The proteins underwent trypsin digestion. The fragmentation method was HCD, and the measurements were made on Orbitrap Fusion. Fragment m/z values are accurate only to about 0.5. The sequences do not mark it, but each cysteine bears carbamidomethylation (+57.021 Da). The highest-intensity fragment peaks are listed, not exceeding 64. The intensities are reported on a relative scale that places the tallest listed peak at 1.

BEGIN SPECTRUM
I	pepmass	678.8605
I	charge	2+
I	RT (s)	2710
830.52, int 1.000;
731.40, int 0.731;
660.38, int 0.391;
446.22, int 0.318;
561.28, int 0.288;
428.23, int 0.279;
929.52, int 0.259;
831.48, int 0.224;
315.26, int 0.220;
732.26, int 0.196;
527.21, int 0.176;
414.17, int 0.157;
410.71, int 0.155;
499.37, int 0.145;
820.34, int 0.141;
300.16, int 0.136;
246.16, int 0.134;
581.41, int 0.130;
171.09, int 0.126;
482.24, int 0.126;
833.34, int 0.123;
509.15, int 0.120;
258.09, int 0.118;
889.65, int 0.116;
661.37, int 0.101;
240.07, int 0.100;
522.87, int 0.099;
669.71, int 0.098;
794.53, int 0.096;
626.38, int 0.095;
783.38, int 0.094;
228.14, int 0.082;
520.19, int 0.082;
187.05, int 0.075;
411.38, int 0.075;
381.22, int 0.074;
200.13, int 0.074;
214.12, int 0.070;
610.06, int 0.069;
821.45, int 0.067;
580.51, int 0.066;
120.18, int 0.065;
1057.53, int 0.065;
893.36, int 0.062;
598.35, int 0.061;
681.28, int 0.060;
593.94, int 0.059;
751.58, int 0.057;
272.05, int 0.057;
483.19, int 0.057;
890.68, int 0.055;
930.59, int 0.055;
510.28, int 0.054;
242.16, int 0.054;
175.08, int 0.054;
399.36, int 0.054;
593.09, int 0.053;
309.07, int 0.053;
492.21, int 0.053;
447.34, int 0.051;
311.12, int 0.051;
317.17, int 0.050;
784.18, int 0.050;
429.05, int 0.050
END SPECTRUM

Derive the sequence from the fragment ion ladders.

The precursor m/z of 678.8605 at charge 2+ translates to a neutral mass of 1355.706 Da.

y ions in order from the C-terminus, measured from water plus a proton (19.018):
y1 175.08: +156.06 = R
y2 246.16: +71.08 = A
y4 446.22: +200.06 = a gap that fits A + E, or L/I + S, or T + V (order open)
y5 561.28: +115.06 = D
y6 660.38: +99.10 = V
y7 731.40: +71.02 = A
y8 830.52: +99.12 = V
y9 929.52: +99.00 = V
y10 1057.53: +128.01 = K/Q
The gap from the last y ion to the whole peptide (MH+) is 299.18, which corresponds to a gap that fits L/I + W (order open)

The b ladder begins at 1.007 (a proton) and is read from the N-terminus:
b2 171.09: +170.08 = a gap that fits A + V, or G + L/I (order open)
b3 300.16: +129.07 = E
b4 428.23: +128.07 = K/Q
b5 527.21: +98.98 = V
b6 626.38: +99.17 = V

What the steps support is (170.08 Da)E(K/Q)VVAVD(200.06 Da)AR; they leave the rest open.

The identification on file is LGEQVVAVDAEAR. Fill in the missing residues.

LG weighs 170.106, for the gap of 170.08.
AE weighs 200.080, for the gap of 200.06.
The peptide's calculated mass is 1355.704 Da.

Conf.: confident
Peaks accounted for: y8 830.52; y7 731.40; y6 660.38; y4 446.22; y5 561.28; b4 428.23; y9 929.52; y8 M+1 831.48; y7 M+1 732.26; b5 527.21; a5 499.37; b3 300.16; y2 246.16; b2 171.09; y6 M+1 661.37; precursor-H2O++ 669.71; b6 626.38; y2-H2O 228.14; y10 1057.53; a6 598.35; y11++ 593.94; y9 M+1 930.59; y1 175.08; y4 M+1 447.34; b4 M+1 429.05